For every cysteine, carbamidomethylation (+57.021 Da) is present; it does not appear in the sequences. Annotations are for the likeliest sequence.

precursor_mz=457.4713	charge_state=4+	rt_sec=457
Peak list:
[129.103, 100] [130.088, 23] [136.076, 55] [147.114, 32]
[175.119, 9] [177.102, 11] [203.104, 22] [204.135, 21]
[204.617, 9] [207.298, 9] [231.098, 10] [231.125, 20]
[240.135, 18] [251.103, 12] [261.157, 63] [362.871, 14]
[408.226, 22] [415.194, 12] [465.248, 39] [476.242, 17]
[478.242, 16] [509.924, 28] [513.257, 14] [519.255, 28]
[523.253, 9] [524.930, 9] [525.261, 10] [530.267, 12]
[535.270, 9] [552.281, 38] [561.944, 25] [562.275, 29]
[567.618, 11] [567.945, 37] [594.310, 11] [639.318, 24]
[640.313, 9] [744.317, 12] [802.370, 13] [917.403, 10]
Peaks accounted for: 147.114 = y1, 204.135 = y2, 261.157 = y3, 408.226 = y4, 204.617 = y4^2, 465.248 = y5, 552.281 = y6, 639.318 = y7, 802.370 = y8, 917.403 = y9, 523.253 = y10^2, 231.098 = b2, 513.257 = b9^2, 129.103 = y1-H2O, 130.088 = y1-NH3, 478.242 = b4-H2O, 203.104 = a2, 251.103 = internal-YS, 136.076 = imm. Y
Peptide: TEKHASQKDYSSGFGGK
Chance of being right: 0.99
Other contenders: none in contention
Modified residues: none
Formula: C78H119N23O28
Theoretical neutral mass: 1825.8595 Da
Intensity explained: 61%
Protein: Src substrate cortactin (CTTN, Q14247)
Measured neutral mass: 1825.856 Da

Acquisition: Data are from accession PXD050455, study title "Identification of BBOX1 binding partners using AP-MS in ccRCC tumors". The sample originates from Homo sapiens. Experimental condition: material: cell-derived xenograft tumor; extract: HA-agarose immunoprecipitate, tryptic digest. Protease used: trypsin. Spectra were recorded on Q Exactive HF using HCD fragmentation.